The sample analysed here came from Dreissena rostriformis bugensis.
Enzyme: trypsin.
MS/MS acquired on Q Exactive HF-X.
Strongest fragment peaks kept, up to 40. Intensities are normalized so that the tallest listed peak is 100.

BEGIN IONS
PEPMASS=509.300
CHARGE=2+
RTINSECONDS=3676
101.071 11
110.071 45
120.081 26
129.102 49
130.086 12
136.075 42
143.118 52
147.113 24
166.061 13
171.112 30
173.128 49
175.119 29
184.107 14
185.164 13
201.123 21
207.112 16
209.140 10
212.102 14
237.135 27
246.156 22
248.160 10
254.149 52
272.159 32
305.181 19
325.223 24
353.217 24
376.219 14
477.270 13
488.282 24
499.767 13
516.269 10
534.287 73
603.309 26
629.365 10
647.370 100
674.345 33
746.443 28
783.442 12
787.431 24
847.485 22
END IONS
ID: GLTVLGTAGTK
Conf.: tentative, 50%
Also possible: GLTVIGTAGTK (tentative, 50%)
Neutral mass: 1016.585 Da
Labelled peaks for the first candidate:
- 147.113: y1
- 248.160: y2
- 305.181: y3
- 376.219: y4
- 477.270: y5
- 534.287: y6
- 647.370: y7
- 746.443: y8
- 847.485: y9
- 171.112: b2
- 272.159: b3
- 129.102: y1-H2O
- 130.086: y1-NH3
- 629.365: y7-H2O
- 254.149: b3-H2O
- 353.217: b4-H2O
- 143.118: a2
- 173.128: TV-CO internal
- 201.123: TV internal